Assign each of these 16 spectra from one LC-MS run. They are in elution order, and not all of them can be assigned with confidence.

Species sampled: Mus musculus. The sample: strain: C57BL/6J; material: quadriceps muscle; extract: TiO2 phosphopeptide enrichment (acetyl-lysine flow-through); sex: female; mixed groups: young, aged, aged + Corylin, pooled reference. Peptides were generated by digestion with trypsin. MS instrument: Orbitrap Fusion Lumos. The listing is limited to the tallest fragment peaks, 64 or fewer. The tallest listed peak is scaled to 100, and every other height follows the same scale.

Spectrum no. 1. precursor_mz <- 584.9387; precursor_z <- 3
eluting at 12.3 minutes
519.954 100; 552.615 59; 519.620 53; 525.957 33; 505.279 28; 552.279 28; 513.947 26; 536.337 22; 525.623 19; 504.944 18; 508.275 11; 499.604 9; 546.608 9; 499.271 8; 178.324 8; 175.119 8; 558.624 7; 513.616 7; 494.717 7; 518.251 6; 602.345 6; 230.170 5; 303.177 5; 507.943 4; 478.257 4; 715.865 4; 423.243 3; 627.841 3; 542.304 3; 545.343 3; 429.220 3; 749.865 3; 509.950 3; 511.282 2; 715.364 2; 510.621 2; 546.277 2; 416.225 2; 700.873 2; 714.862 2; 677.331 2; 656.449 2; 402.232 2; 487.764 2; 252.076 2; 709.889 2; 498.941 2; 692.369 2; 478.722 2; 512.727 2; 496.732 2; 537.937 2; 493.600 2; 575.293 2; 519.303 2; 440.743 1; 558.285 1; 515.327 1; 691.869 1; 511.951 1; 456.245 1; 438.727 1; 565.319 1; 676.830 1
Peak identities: 175.119 [y_1+], 230.170 [cleaved tag], 303.177 [y_2+], 423.243 [b_5++], 429.220 [y_4-H3PO4+], 508.275 [b_7-H3PO4++], 542.304 [y_5-H3PO4+], 552.279 [precursor-H3PO4+++], 602.345 [b_3+], 676.830 [b_10-H3PO4++], 677.331 [b_10-H3PO4++ M+1]
Putative peptide: (tmt)-RSESRTS(ph)LGS(ph)QR (confidence 0.65); (tmt)-RSESRT(ph)SLGS(ph)QR (confidence 0.20)
The peaks do not settle the modification site.

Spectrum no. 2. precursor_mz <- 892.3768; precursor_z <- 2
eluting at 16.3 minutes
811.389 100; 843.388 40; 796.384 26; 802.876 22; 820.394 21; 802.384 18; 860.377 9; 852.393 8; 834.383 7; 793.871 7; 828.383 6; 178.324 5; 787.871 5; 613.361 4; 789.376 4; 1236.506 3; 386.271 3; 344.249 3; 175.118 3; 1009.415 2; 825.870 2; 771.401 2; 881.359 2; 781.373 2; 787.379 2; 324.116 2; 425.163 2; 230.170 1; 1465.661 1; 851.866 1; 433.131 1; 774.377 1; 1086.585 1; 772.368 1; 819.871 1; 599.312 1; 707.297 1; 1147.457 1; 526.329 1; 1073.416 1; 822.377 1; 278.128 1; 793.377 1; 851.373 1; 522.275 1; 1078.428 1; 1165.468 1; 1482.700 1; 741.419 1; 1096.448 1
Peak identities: 175.118 [y_1+], 230.170 [cleaved tag], 324.116 [y_2+], 386.271 [b_1+], 425.163 [y_3+], 522.275 [b_9-H3PO4++], 526.329 [b_3-H3PO4+], 613.361 [b_4-H3PO4+], 707.297 [y_7-CH4SO+], 741.419 [b_5-H3PO4+], 822.377 [b_5-NH3+], 843.388 [precursor-H3PO4++], 860.377 [precursor-CH4SO++], 881.359 [y_9-CH4SO+], 1009.415 [y_10-CH4SO+], 1073.416 [y_10+], 1096.448 [y_11-CH4SO+]
Putative peptide: (tmt)-RAS(ph)SQSSAGAM(ox)TC(mmts)R (confidence 0.60); (tmt)-RASS(ph)QSSAGAM(ox)TC(mmts)R (confidence 0.40)
The peaks do not settle the modification site.

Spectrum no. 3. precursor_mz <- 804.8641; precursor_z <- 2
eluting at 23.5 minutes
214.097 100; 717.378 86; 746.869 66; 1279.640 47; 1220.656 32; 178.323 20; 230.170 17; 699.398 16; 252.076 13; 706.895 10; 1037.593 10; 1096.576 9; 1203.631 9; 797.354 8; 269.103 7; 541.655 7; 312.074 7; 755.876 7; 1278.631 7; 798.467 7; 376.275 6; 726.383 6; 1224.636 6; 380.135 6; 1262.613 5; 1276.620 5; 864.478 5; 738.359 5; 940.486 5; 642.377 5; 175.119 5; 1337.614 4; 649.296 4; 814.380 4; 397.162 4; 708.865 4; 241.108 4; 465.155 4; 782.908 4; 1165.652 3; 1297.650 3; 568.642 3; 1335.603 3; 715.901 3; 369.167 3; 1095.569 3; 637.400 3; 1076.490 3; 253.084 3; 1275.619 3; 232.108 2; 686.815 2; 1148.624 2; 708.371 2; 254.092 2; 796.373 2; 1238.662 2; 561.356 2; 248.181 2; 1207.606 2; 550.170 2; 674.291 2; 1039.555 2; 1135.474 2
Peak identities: -
Putative peptide: unidentified

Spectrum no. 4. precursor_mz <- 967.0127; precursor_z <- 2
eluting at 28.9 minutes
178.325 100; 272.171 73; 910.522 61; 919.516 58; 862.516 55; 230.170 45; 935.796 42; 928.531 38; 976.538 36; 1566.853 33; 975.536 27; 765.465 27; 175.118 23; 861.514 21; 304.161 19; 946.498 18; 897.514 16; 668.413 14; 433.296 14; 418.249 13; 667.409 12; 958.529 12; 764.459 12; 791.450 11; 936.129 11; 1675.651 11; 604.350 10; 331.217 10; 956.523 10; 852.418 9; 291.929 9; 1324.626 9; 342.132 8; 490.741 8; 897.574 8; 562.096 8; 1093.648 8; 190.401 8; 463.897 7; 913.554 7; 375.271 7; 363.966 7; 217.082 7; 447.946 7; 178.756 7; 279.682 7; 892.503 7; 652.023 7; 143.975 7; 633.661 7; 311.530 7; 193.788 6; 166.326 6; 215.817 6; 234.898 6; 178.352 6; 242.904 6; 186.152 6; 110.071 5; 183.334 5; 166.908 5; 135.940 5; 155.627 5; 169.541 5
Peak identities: 110.071 [immonium H], 230.170 [cleaved tag], 331.217 [b_1+], 418.249 [b_2+], 433.296 [y_2+], 604.350 [b_4+], 667.409 [y_4+], 764.459 [y_5+], 861.514 [y_6+]
Putative peptide: (tmt)-TSVSS(ph)VTTPPPHGK(tmt) (confidence 0.60); (tmt)-TSVSSVTT(ph)PPPHGK(tmt) (confidence 0.15); (tmt)-TSVS(ph)SVTTPPPHGK(tmt) (confidence 0.05); (tmt)-TSVSSVT(ph)TPPPHGK(tmt) (confidence 0.05)
The peaks do not settle the modification site.

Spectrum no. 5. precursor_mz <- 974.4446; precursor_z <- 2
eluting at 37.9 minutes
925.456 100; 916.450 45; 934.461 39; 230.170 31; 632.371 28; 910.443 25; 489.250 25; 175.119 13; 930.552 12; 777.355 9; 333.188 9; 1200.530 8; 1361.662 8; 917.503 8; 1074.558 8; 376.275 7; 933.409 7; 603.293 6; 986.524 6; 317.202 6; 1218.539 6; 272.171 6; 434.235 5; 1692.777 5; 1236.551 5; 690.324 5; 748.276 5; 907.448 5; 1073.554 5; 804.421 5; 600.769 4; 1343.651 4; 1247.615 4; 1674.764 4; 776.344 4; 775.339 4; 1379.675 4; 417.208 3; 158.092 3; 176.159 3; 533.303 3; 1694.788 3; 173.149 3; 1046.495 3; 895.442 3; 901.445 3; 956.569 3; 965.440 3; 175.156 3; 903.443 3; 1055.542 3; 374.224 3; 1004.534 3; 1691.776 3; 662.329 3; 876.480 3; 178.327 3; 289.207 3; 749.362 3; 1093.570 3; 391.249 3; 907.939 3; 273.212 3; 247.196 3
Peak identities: 158.092 [y_1-NH3+], 175.119 [y_1+], 230.170 [cleaved tag], 289.207 [a_1+], 317.202 [b_1+], 333.188 [y_3+], 374.224 [b_2+], 417.208 [y_4-NH3+], 434.235 [y_4+], 489.250 [b_3+], 533.303 [y_5+], 603.293 [b_4+], 632.371 [y_6+], 662.329 [a_5+], 690.324 [b_5+], 749.362 [a_6+], 777.355 [b_6+], 804.421 [y_8+], 917.503 [y_9+], 925.456 [precursor-H3PO4++], 933.409 [b_8-H3PO4+], 965.440 [precursor-H2O++], 986.524 [y_10-H2O+], 1004.534 [y_10+], 1046.495 [b_9-H3PO4+], 1073.554 [y_11-H3PO4+], 1218.539 [b_11-H3PO4+], 1247.615 [y_13-H3PO4+], 1361.662 [y_14-H3PO4+]
Putative peptide: (tmt)-SGDNSSS(ph)SLGDVVTGTR (confidence 0.65); (tmt)-SGDNSSSS(ph)LGDVVTGTR (confidence 0.30)
The peaks do not settle the modification site.

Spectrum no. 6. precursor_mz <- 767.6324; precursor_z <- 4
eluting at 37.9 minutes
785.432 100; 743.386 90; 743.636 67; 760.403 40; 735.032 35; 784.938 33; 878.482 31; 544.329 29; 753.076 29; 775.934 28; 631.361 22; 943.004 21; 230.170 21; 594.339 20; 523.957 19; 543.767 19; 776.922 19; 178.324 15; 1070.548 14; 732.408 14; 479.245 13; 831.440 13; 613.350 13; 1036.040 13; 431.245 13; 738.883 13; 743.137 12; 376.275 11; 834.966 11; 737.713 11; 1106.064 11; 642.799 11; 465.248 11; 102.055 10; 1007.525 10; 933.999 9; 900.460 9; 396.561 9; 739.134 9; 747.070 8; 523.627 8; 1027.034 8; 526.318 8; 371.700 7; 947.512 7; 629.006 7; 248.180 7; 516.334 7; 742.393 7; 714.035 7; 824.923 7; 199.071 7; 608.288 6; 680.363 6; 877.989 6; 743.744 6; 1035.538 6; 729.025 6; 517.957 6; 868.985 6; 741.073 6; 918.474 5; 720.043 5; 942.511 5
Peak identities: 102.055 [immonium E], 230.170 [cleaved tag], 431.245 [b_3+], 516.334 [a_4+], 523.627 [y_12+++], 526.318 [b_4-H2O+], 544.329 [b_4+], 613.350 [b_5-H2O+], 631.361 [b_5+], 732.408 [a_6+], 742.393 [b_6-H2O+], 743.137 [precursor-H3PO4++++], 760.403 [b_6+], 775.934 [y_12-H2O++], 784.938 [y_12++], 831.440 [b_7+], 868.985 [y_14-H2O++], 877.989 [y_14++], 900.460 [b_8-H3PO4+], 933.999 [y_15-NH3++], 942.511 [y_15++], 1027.034 [y_17-NH3++], 1035.538 [y_17++], 1036.040 [y_17++ M+1]
Putative peptide: (tmt)-GGSISEAS(ph)GEESVPLGDRGSQEK(tmt)PR (confidence 0.85)

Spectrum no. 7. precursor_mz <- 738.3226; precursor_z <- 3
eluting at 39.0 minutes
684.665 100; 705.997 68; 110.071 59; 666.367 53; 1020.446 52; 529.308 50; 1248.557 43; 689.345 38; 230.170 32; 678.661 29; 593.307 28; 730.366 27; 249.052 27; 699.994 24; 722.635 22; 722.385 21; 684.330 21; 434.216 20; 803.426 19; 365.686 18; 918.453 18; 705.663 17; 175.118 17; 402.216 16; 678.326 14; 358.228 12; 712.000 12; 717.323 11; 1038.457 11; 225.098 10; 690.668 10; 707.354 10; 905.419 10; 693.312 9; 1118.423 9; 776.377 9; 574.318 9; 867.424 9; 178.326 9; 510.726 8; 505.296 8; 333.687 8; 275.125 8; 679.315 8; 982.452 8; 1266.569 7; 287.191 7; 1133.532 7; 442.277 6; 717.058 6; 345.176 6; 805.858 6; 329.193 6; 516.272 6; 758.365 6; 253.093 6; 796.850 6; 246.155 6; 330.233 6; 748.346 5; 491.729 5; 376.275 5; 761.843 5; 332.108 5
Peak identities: 110.071 [immonium H], 175.118 [y_1+], 230.170 [cleaved tag], 246.155 [y_2+], 287.191 [b_1+], 329.193 [y_3-CH4SO+], 330.233 [a_2+], 332.108 [int(DSE)], 333.687 [y_6-CH4SO++], 358.228 [b_2+], 365.686 [y_6++], 402.216 [y_7-CH4SO++], 434.216 [y_7++], 442.277 [y_4-CH4SO+], 491.729 [y_8++], 505.296 [b_3+], 529.308 [y_5-CH4SO+], 574.318 [b_4-H3PO4+], 593.307 [y_5+], 666.367 [y_6-CH4SO+], 689.345 [b_5-H3PO4+], 693.312 [b_11-H3PO4++], 705.663 [precursor-H3PO4+++], 730.366 [y_6+], 761.843 [b_12-H3PO4++], 776.377 [b_6-H3PO4+], 803.426 [y_7-CH4SO+], 867.424 [y_7+], 905.419 [b_7-H3PO4+], 918.453 [y_8-CH4SO+], 982.452 [y_8+], 1020.446 [b_8-H3PO4+], 1118.423 [b_8+], 1133.532 [b_9-H3PO4+], 1248.557 [b_10-H3PO4+]
Putative peptide: (tmt)-GAFS(ph)DSEDIDHHSLM(ox)AR (confidence 0.55); (tmt)-GAFSDS(ph)EDIDHHSLM(ox)AR (confidence 0.40)
The peaks do not settle the modification site.

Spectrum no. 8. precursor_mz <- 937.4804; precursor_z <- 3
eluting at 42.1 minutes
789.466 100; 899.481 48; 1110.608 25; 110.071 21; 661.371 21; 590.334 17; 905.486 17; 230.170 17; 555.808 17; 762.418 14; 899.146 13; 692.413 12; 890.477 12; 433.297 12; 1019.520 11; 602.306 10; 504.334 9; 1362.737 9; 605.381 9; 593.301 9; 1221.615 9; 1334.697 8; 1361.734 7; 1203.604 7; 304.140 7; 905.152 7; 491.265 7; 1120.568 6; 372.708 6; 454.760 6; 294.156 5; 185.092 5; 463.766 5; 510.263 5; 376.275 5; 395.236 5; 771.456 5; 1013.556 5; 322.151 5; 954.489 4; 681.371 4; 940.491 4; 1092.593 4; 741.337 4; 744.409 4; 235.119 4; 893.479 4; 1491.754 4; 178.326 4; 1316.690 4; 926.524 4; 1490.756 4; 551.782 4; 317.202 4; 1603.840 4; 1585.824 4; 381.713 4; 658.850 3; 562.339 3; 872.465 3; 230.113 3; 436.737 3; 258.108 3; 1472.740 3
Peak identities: 110.071 [immonium H], 185.092 [int(PS)], 230.113 [int(TQ)], 230.170 [cleaved tag], 235.119 [int(HP)], 304.140 [int(PSH-H2O)], 317.202 [b_1+], 322.151 [int(PSH)], 376.275 [y_1+], 395.236 [y_6++], 433.297 [y_2+], 454.760 [y_7-H2O++], 463.766 [y_7++], 491.265 [b_3+], 504.334 [y_3+], 555.808 [y_9++], 562.339 [a_4+], 590.334 [b_4+], 605.381 [y_4+], 661.371 [b_5+], 692.413 [y_5+], 744.409 [b_6-H2O+], 762.418 [b_6+], 771.456 [y_6-H2O+], 789.466 [y_6+], 872.465 [b_7-H2O+], 890.477 [b_7+], 926.524 [y_7+], 1013.556 [y_8+], 1092.593 [y_9-H2O+], 1110.608 [y_9+], 1203.604 [b_10-NH3+], 1316.690 [b_11-NH3+]
Putative peptide: (tmt)-SSSVATQQTTLS(ph)SIPSHPSTAGK(tmt) (confidence 0.45); (tmt)-SSSVATQQTTLSS(ph)IPSHPSTAGK(tmt) (confidence 0.35); (tmt)-SSSVATQQT(ph)TLSSIPSHPSTAGK(tmt) (confidence 0.10); (tmt)-SSSVATQQTT(ph)LSSIPSHPSTAGK(tmt) (confidence 0.10)
The peaks do not settle the modification site.

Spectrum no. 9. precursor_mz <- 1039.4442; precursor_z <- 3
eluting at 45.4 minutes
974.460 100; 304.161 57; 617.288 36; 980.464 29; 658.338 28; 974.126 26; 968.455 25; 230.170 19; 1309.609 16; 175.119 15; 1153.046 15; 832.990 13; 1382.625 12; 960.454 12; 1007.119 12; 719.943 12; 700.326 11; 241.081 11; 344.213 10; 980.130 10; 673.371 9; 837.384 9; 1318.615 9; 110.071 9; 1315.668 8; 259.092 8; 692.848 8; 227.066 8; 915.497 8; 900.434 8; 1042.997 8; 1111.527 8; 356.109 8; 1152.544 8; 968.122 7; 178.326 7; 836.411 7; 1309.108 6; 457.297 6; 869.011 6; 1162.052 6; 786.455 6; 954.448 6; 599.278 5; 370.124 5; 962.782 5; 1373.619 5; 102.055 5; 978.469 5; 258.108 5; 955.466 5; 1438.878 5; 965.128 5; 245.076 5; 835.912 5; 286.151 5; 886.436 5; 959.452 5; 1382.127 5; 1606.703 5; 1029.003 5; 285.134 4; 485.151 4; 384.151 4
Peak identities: 102.055 [immonium E], 110.071 [immonium H], 175.119 [y_1+], 230.170 [cleaved tag], 286.151 [y_2-H2O+], 304.161 [y_2+], 344.213 [b_1+], 457.297 [b_2+], 599.278 [y_5-H2O+], 617.288 [y_5+], 658.338 [b_9++], 673.371 [b_4+], 692.848 [b_10-H3PO4++], 700.326 [y_6-H3PO4+], 786.455 [b_5+], 835.912 [b_13-H3PO4++], 836.411 [b_13-H3PO4++ M+1], 837.384 [y_7-H3PO4+], 900.434 [b_14-H3PO4++], 915.497 [b_6+], 1315.668 [b_9+]
Putative peptide: (tmt)-NLSELEREDS(ph)TANEHFHT(ph)PTDER (confidence 0.95)

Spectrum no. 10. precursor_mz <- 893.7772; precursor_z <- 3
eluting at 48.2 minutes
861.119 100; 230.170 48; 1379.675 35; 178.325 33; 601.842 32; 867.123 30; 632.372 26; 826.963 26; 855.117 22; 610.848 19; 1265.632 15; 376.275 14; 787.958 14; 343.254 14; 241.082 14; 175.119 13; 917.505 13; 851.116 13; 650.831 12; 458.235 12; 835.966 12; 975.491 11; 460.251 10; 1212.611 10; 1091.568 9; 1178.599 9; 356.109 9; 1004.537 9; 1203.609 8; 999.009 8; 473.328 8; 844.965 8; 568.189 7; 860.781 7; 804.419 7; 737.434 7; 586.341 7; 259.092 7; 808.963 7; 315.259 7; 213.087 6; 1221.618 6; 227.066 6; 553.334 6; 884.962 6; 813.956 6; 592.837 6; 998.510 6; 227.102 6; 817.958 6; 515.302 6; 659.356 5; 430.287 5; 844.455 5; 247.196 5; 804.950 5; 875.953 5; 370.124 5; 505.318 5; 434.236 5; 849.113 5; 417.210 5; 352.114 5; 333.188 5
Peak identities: 175.119 [y_1+], 230.170 [cleaved tag], 315.259 [a_1+], 333.188 [y_3+], 343.254 [b_1+], 417.210 [y_4-NH3+], 430.287 [b_2+], 434.236 [y_4+], 586.341 [b_4-H3PO4+], 601.842 [b_8-H3PO4++], 632.372 [y_6+], 650.831 [b_8++], 804.419 [y_8+], 861.119 [precursor-H3PO4+++], 917.505 [y_9+], 975.491 [b_16-H3PO4++], 998.510 [y_18++], 999.009 [y_18++ M+1], 1004.537 [y_10+], 1091.568 [y_11+], 1178.599 [y_12+], 1265.632 [y_13+], 1379.675 [y_14+]
Putative peptide: (tmt)-LSSS(ph)K(tmt)SGDNSSSSLGDVVTGTR (confidence 0.60); (tmt)-LSS(ph)SK(tmt)SGDNSSSSLGDVVTGTR (confidence 0.30); (tmt)-LSSSK(tmt)S(ph)GDNSSSSLGDVVTGTR (confidence 0.05)
The peaks do not settle the modification site.

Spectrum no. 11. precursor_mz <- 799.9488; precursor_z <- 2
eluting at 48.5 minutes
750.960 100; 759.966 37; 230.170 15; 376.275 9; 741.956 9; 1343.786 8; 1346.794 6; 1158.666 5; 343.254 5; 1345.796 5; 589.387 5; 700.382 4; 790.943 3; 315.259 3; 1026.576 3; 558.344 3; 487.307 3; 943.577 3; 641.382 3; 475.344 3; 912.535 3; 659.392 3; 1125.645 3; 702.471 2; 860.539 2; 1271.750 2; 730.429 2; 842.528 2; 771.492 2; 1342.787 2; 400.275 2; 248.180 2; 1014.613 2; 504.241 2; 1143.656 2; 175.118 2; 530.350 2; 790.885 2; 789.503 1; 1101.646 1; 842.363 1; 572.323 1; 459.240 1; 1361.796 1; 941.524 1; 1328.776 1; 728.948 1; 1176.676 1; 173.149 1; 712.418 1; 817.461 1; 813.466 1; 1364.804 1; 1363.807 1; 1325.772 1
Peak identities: 230.170 [cleaved tag], 315.259 [a_1+], 343.254 [b_1+], 376.275 [y_1+], 400.275 [b_2+], 475.344 [y_2+], 487.307 [b_3+], 530.350 [a_4+], 558.344 [b_4+], 589.387 [y_3+], 641.382 [b_5-H2O+], 659.392 [b_5+], 702.471 [y_4+], 712.418 [b_6-H2O+], 730.429 [b_6+], 750.960 [precursor-H3PO4++], 771.492 [y_5-H3PO4+], 790.943 [precursor-H2O++], 842.528 [y_6-H3PO4+], 912.535 [b_8-H3PO4+], 943.577 [y_7-H3PO4+], 1014.613 [y_8-H3PO4+], 1026.576 [b_9-H3PO4+], 1101.646 [y_9-H3PO4+], 1125.645 [b_10-H3PO4+], 1158.666 [y_10-H3PO4+]
Putative peptide: (tmt)-LGSATAS(ph)INVK(tmt) (confidence 0.85); (tmt)-LGSAT(ph)ASINVK(tmt) (confidence 0.10)
The peaks do not settle the modification site.

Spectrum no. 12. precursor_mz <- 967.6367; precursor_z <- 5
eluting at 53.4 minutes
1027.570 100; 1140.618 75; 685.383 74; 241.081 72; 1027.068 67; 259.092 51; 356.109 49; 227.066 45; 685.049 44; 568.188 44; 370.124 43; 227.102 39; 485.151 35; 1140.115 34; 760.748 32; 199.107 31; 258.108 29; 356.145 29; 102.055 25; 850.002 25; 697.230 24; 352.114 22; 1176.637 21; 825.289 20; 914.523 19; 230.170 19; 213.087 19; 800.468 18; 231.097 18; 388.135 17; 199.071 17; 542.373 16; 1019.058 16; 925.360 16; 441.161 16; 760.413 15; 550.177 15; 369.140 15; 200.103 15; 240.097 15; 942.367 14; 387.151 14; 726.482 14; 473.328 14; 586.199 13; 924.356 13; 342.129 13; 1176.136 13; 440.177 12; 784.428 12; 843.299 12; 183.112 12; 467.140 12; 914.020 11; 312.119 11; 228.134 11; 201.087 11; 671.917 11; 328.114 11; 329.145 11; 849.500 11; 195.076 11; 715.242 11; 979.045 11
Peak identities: 102.055 [immonium E], 230.170 [cleaved tag], 473.328 [y_2+], 542.373 [y_5++], 726.482 [y_4+], 849.500 [y_10++], 914.020 [y_11++], 914.523 [y_11++ M+1]
Putative peptide: (tmt)-S(ph)DEETEQVEEQYEEEEEAQEEEEVQEEEK(tmt)PRPK(tmt) (confidence 0.40); (tmt)-SDEET(ph)EQVEEQYEEEEEAQEEEEVQEEEK(tmt)PRPK(tmt) (confidence 0.15)
The peaks do not settle the modification site.

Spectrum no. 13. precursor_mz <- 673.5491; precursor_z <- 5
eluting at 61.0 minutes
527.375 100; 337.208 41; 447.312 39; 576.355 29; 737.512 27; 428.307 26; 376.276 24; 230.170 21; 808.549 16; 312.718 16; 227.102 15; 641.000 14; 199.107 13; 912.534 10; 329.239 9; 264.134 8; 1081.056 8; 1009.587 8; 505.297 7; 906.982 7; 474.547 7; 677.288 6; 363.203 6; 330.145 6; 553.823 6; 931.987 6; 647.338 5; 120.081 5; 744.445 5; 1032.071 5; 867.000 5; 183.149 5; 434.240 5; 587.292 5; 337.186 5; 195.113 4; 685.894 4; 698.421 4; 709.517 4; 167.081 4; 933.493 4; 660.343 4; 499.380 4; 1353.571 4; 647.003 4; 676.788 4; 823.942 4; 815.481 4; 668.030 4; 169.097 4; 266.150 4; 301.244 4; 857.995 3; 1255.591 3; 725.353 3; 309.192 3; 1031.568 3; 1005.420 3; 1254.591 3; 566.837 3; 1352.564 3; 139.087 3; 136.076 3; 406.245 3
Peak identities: 136.076 [immonium Y], 169.097 [int(AP)], 195.113 [int(PP)], 199.107 [int(PT)], 227.102 [int(PE)], 230.170 [cleaved tag], 266.150 [int(PPA)], 301.244 [a_1+], 329.239 [b_1+], 337.186 [int(PPAA)], 337.208 [y_4++], 363.203 [int(PPPA)], 376.276 [y_1+], 428.307 [b_2+], 434.240 [int(PPPAA)], 447.312 [y_2+], 499.380 [a_3+], 505.297 [y_8++], 527.375 [b_3+], 553.823 [y_9++], 576.355 [y_3+], 709.517 [a_5+], 737.512 [b_5+], 744.445 [y_5+], 808.549 [b_6+], 815.481 [y_6+], 823.942 [b_13++], 867.000 [b_15-H3PO4++], 906.982 [b_15-H2O++], 912.534 [y_7+], 1009.587 [y_8+]
Putative peptide: (tmt)-VVVPIAPTYRS(ph)PGPSPYS(ph)PPPAAPEAK(tmt) (confidence 0.30); (tmt)-VVVPIAPTYRS(ph)PGPS(ph)PYSPPPAAPEAK(tmt) (confidence 0.25); (tmt)-VVVPIAPTYRSPGPS(ph)PYS(ph)PPPAAPEAK(tmt) (confidence 0.10); (tmt)-VVVPIAPTY(ph)RSPGPS(ph)PYSPPPAAPEAK(tmt) (confidence 0.10)
The peaks do not settle the modification site.

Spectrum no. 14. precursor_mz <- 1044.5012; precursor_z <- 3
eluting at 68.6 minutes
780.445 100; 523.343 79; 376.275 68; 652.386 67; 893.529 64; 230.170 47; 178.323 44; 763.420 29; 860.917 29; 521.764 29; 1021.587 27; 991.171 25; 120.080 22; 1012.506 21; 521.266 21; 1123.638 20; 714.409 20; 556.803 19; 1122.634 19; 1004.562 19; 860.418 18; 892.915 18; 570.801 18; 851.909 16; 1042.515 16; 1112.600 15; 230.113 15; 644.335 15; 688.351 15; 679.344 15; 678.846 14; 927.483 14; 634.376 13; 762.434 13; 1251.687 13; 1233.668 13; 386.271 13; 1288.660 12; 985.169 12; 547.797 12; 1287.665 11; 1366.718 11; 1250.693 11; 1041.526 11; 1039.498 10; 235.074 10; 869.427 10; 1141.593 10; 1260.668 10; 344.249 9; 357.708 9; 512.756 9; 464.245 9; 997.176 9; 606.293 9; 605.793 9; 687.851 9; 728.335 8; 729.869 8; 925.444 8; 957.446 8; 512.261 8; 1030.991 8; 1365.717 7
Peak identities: 120.080 [immonium F], 230.113 [int(QT)], 230.170 [cleaved tag], 235.074 [int(SM(ox))], 357.708 [b_5++], 376.275 [y_1+], 386.271 [b_1+], 464.245 [b_8-H3PO4++], 521.266 [b_9-H3PO4++], 523.343 [y_2+], 570.801 [b_10-H3PO4++], 634.376 [y_3-H2O+], 644.335 [b_11-H3PO4++], 652.386 [y_3+], 687.851 [b_12-H3PO4++], 714.409 [b_5+], 762.434 [y_4-H2O+], 763.420 [y_4-NH3+], 780.445 [y_4+], 893.529 [y_5+], 927.483 [b_8-H3PO4+], 1004.562 [y_6-NH3+], 1021.587 [y_6+], 1041.526 [b_9-H3PO4+], 1122.634 [y_7+], 1123.638 [y_7+ M+1], 1233.668 [y_8-NH3+], 1250.693 [y_8+], 1251.687 [y_8+ M+1], 1287.665 [b_11-H3PO4+], 1288.660 [b_11-H3PO4+ M+1], 1365.717 [y_9+], 1366.718 [y_9+ M+1]
Putative peptide: (tmt)-RAGAEGSS(ph)NVFSM(ox)FDQTQIQEFK(tmt) (confidence 0.65); (tmt)-RAGAEGS(ph)SNVFSM(ox)FDQTQIQEFK(tmt) (confidence 0.30)
The peaks do not settle the modification site.

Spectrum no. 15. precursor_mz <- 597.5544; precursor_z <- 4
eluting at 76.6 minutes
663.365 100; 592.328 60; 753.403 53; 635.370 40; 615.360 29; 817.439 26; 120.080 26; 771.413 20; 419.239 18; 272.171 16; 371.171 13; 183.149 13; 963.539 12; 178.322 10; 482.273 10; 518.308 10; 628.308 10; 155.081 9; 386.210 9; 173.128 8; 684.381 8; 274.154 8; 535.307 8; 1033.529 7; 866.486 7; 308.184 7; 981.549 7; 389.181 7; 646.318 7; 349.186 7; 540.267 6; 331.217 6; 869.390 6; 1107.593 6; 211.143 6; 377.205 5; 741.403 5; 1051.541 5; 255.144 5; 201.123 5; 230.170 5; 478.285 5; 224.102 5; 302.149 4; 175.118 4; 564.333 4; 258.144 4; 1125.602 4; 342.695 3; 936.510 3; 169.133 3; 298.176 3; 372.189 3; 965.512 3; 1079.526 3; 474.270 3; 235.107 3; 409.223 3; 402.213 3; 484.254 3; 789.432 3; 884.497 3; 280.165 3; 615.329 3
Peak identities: 120.080 [immonium F], 155.081 [int(PG)], 173.128 [int(SL-CO)], 175.118 [y_1+], 183.149 [int(PL-CO)], 201.123 [int(SL)], 211.143 [int(PL)], 230.170 [cleaved tag], 235.107 [int(FS)], 255.144 [y_2-NH3+], 258.144 [int(SLG)], 272.171 [y_2+], 280.165 [int(SPL-H2O)], 298.176 [int(SPL)], 302.149 [int(PGF)], 308.184 [y_5++], 331.217 [b_1+], 342.695 [y_6-H3PO4++], 386.210 [y_7-H3PO4++], 389.181 [int(PGFS)], 402.213 [y_3-NH3+], 419.239 [y_3+], 478.285 [b_2+], 518.308 [y_4+], 535.307 [b_3+], 540.267 [y_9++], 564.333 [a_4+], 592.328 [b_4+], 615.360 [y_5+], 635.370 [a_5+], 663.365 [b_5+], 684.381 [y_6-H3PO4+], 771.413 [y_7-H3PO4+], 817.439 [b_7+], 869.390 [y_7+], 884.497 [y_8-H3PO4+], 981.549 [y_9-H3PO4+], 1033.529 [b_9-H2O+], 1051.541 [b_9+], 1079.526 [y_9+], 1125.602 [y_11-H3PO4+]
Putative peptide: (tmt)-TFGGAPGFSLGSPLSS(ph)PVFPR (confidence 0.99)

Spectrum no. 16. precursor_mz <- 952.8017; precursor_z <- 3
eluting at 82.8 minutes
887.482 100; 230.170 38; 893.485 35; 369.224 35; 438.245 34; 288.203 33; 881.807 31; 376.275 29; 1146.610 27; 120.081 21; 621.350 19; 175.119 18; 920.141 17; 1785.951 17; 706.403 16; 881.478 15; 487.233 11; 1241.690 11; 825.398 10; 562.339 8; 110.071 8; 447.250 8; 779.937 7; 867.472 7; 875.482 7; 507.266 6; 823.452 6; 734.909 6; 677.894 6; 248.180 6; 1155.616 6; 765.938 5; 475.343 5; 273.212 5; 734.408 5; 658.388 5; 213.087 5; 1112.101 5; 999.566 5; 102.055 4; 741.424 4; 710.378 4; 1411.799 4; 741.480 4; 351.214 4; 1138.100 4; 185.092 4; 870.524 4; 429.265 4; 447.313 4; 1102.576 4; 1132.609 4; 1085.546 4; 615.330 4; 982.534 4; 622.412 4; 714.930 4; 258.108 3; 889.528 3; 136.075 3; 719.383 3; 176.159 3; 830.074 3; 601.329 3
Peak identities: 102.055 [immonium E], 120.081 [immonium F], 175.119 [y_1+], 230.170 [cleaved tag], 351.214 [y_3-H2O+], 369.224 [y_3+], 438.245 [y_4-H3PO4+], 487.233 [y_8++], 621.350 [b_8++], 677.894 [b_9++], 706.403 [b_10++], 741.480 [b_4+], 779.937 [b_11++], 823.452 [b_12++], 870.524 [b_5+], 875.482 [y_8-H3PO4+], 893.485 [b_14-H3PO4++], 920.141 [precursor-H3PO4+++], 982.534 [b_6-NH3+], 999.566 [b_6+], 1112.101 [b_18-H3PO4++], 1241.690 [b_8+], 1411.799 [b_10+], 1785.951 [b_14-H3PO4+]
Putative peptide: (tmt)-LRLEEELELGFSAS(ph)PPSRS(ph)PPR (confidence 0.95)